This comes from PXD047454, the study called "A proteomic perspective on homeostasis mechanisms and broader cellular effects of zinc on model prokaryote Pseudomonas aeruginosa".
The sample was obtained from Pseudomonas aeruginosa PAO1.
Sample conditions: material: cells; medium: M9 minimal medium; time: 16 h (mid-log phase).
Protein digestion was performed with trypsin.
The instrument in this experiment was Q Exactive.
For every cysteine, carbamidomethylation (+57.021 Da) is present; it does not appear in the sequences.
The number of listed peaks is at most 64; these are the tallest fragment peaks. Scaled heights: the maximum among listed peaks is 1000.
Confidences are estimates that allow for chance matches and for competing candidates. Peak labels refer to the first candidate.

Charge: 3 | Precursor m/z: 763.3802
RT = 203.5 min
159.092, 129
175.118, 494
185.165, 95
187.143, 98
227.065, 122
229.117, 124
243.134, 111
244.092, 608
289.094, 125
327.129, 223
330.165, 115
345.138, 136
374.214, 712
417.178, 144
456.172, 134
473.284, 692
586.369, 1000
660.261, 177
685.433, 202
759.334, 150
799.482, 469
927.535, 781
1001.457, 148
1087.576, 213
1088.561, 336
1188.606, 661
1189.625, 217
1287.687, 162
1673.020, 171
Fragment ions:
| m/z | ion |
|---|---|
| 175.118 | y1 +R |
| 374.214 | y4 +GAA |
| 473.284 | y5 +V |
| 586.369 | y6 +L |
| 685.433 | y7 +V |
| 799.482 | y8 +N |
| 927.535 | y10 +GA |
| 1087.576 | y11 +C |
| 1188.606 | y12 +T |
| 1287.687 | y13 +V |
| 244.092 | b2 +DQ |
| 345.138 | b3 +T |
| 660.261 | b5 +EW |
| 759.334 | b6 +V |
| 1001.457 | b8 +EL |
| 227.065 | b2-NH3 |
| 327.129 | b3-H2O |
| 456.172 | b4-H2O |
| 229.117 | internal VE |
| 243.134 | internal EL |
| 289.094 | internal CGA |
| 417.178 | internal TEW |
| 159.092 | immonium W |
Potential peptides:
#1 DQTEWVELVTCGANVLVGAAR, probability 99%
Chemical formula: C98H158N28O33S
Precursor mass error: -3.5 ppm
Organism: Pseudomonas aeruginosa
Observed mass: 2287.119 Da